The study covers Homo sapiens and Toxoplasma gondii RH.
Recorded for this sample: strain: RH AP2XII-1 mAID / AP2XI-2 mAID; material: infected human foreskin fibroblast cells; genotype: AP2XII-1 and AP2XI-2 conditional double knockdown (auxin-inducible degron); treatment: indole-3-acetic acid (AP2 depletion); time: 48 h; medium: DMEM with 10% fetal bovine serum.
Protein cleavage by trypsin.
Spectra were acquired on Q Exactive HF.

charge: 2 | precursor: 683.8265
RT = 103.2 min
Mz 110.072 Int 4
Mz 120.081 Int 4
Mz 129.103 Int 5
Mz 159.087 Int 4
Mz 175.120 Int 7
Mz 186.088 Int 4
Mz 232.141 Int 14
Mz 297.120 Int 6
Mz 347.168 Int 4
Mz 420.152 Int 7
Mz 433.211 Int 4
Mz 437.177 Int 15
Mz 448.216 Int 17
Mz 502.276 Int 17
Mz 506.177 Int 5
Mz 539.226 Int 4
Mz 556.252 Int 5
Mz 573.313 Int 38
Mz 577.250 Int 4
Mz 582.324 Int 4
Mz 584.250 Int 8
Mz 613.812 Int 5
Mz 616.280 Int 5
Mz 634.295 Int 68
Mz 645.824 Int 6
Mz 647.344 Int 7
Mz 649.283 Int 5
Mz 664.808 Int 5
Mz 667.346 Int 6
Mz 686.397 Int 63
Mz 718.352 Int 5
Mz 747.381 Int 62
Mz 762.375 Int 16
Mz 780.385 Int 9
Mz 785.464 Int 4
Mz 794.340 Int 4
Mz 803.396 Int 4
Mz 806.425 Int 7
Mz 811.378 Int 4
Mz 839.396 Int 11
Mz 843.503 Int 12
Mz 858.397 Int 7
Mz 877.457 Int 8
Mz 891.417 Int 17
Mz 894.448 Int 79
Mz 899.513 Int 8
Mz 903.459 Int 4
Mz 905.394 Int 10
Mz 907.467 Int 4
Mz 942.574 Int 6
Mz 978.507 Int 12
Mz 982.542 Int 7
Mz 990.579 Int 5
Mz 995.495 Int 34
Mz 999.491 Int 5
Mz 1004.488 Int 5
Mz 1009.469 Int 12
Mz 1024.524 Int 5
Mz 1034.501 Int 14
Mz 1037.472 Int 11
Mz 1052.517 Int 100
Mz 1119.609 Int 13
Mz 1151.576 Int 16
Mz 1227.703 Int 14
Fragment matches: immonium F (120.081), y1 (175.120), internal-GQ (186.088), y2 (232.141), b3-18 (297.120), y3 (347.168), y4 (448.216), y5-18 (616.280), y5 (634.295), y6 (747.381), y7 (894.448), y8 (995.495), y9-18 (1034.501), y9 (1052.517)
Top candidate: EGQGTFLWTDGR
Confidence: 0.99
Mods: none
Chemical formula: C60H87N17O20
Theoretical neutral mass: 1365.6313 Da
Mass error: +5.2 ppm
Bond coverage: 9 of 11
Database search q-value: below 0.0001
Observed mass: 1365.638 Da
Residues whose order the peaks leave open: E1-Q3